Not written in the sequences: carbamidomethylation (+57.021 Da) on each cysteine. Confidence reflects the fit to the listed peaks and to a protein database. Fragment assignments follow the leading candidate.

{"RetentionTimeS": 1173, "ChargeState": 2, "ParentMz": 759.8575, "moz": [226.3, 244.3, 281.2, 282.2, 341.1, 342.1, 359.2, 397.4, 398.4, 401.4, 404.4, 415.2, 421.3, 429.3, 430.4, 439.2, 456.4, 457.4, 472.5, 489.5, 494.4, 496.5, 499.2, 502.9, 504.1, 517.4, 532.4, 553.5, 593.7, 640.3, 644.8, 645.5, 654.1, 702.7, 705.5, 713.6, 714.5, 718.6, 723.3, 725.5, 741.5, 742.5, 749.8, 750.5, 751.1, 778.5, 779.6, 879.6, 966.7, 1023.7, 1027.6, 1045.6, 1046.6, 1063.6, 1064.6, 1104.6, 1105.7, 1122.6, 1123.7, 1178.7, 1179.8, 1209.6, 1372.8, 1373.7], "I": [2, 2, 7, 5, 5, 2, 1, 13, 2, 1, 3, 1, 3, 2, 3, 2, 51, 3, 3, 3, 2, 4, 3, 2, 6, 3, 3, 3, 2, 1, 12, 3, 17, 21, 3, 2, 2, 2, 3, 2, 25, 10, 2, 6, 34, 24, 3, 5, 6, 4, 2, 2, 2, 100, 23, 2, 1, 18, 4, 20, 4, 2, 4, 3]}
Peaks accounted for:
b3: 341.1
y3: 397.4
y3+i: 398.4
b4-NH3: 439.2
b4: 456.4
b4+i: 457.4
y4: 496.5
y10^2: 532.4
b5: 553.5
y12^2: 654.1
y13^2: 702.7
b7-H2O: 723.3
b7: 741.5
b7+i: 742.5
parent-H2O^2: 751.1
y7: 778.5
y7+i: 779.6
y8: 879.6
y9: 966.7
b10: 1023.7
y10-H2O: 1045.6
y10: 1063.6
y10+i: 1064.6
b11-H2O: 1104.6
b11: 1122.6
b11+i: 1123.7
y11: 1178.7
y11+i: 1179.8
b12: 1209.6
b13: 1372.8
b13+i: 1373.7
Top hit: DPQDPSTPNAVSYK (prob. 99%)
Calculated mass: 1517.6998 Da
Matched intensity: 81%
Bond coverage: 11 of 13
Observed mass: 1517.700 Da
Residues whose order the peaks leave open: P8-A10

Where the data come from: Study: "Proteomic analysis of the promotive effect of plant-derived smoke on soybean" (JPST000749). Sample details: organism: Glycine max (soybean). The protein sample was treated with trypsin for digestion. Measurements were performed with LTQ Orbitrap as the instrument. The fragment scans are low resolution (about ±0.5 m/z).